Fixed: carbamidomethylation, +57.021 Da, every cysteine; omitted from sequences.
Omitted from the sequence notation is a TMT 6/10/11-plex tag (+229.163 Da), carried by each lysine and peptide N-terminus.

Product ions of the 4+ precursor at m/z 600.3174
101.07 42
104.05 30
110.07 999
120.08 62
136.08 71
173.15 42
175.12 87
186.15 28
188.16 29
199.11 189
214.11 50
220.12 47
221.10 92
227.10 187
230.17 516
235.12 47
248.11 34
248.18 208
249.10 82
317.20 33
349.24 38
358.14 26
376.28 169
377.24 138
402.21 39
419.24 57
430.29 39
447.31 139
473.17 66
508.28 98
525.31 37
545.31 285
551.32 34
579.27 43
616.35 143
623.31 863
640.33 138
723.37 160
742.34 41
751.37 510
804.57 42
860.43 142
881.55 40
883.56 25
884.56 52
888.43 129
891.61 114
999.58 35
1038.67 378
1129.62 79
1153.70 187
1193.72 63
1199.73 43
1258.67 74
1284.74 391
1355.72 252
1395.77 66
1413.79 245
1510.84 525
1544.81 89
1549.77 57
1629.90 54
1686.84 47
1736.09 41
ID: FMDQHPEMDFSKAK - confident
Molecular formula: C99[13C]12H171N22[15N]3O29S2
Theoretical neutral mass: 2397.2430 Da
Species: Homo sapiens
Observed mass: 2397.240 Da
Order not fixed by the main ion series: none
Assigned peaks:
m/z 376.28: y1
m/z 447.31: y2
m/z 804.57: y3
m/z 891.61: y4
m/z 1038.67: y5
m/z 1153.70: y6
m/z 1284.74: y7
m/z 1413.79: y8
m/z 1510.84: y9
m/z 377.24: b1
m/z 508.28: b2
m/z 623.31: b3
m/z 751.37: b4
m/z 888.43: b5
m/z 430.29: y2-NH3
m/z 1395.77: y8-H2O
m/z 1629.90: y10-H2O
m/z 349.24: a1
m/z 723.37: a4
m/z 860.43: a5
m/z 199.11: internal PE-CO
m/z 227.10: internal PE
m/z 235.12: internal HP
m/z 358.14: internal PEM
m/z 473.17: internal PEMD
m/z 101.07: Q immonium
m/z 104.05: M immonium
m/z 110.07: H immonium
m/z 120.08: F immonium
m/z 230.17: intact tag

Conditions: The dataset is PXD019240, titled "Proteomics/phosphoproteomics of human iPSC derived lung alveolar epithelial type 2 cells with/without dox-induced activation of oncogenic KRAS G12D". Species of origin: Homo sapiens. The sample: strain: iPSC line with NKX2-1 GFP and SFTPC tdTomato reporters; material: iPSC-derived alveolar epithelial type 2 cells; genotype: doxycycline-inducible KRAS G12D in AAVS1; extract: whole proteome; tmt mix: doxycycline vs vehicle. Protease for the digest: trypsin. Source instrument: Q Exactive HF-X. Fragment m/z values are singly charged equivalents where a charge could be assigned, and as recorded otherwise.